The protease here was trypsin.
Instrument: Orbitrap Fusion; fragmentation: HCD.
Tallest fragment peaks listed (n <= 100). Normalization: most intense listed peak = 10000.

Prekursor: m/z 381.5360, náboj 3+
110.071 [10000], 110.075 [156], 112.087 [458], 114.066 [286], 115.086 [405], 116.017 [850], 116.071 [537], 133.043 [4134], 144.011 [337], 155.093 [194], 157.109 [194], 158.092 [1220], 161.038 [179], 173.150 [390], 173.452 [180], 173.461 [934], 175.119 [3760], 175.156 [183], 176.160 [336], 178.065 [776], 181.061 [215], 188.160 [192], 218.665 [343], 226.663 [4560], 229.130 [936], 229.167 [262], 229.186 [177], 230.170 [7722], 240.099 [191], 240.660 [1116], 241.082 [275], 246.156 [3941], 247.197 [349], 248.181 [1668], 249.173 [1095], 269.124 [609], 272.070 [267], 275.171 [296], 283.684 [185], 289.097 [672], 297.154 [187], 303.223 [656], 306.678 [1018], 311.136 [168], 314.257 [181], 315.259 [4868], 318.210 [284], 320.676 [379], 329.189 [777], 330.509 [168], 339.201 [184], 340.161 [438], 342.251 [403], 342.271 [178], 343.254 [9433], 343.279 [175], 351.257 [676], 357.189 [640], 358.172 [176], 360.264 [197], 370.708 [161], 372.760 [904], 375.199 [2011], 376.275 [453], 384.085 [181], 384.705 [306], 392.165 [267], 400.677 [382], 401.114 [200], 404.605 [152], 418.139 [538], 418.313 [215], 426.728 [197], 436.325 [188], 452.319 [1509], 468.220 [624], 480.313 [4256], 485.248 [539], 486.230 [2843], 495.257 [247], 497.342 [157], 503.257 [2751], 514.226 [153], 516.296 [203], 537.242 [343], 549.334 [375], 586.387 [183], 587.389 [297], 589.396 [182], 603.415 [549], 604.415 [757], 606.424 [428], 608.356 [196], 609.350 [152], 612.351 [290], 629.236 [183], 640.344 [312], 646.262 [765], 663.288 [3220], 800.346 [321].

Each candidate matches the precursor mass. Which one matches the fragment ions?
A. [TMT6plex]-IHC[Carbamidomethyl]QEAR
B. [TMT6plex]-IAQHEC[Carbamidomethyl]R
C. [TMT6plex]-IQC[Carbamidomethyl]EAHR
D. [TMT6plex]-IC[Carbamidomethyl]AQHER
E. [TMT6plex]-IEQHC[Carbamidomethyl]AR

Choice A, [TMT6plex]-IHC[Carbamidomethyl]QEAR.

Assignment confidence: 99%
Marked peaks:
mz,ion
175.12,y(1)+
246.16,y(2)+
375.20,y(3)+
503.26,y(4)+
663.29,y(5)+
800.35,y(6)+
400.68,y(6)++
343.25,b(1)+
480.31,b(2)+
240.66,b(2)++
640.34,b(3)+
320.68,b(3)++
384.71,b(4)++
157.11,y(1)-H2O+
158.09,y(1)-NH3+
229.13,y(2)-NH3+
357.19,y(3)-H2O+
358.17,y(3)-NH3+
485.25,y(4)-H2O+
486.23,y(4)-NH3+
646.26,y(5)-NH3+
392.17,y(6)-NH3++
315.26,a(1)+
452.32,a(2)+
612.35,a(3)+
289.10,int C[Carbamidomethyl]Q
418.14,int C[Carbamidomethyl]QE
110.07,immonium H
112.09,immonium R-NH3
133.04,immonium C(cam)
230.17,cleaved tag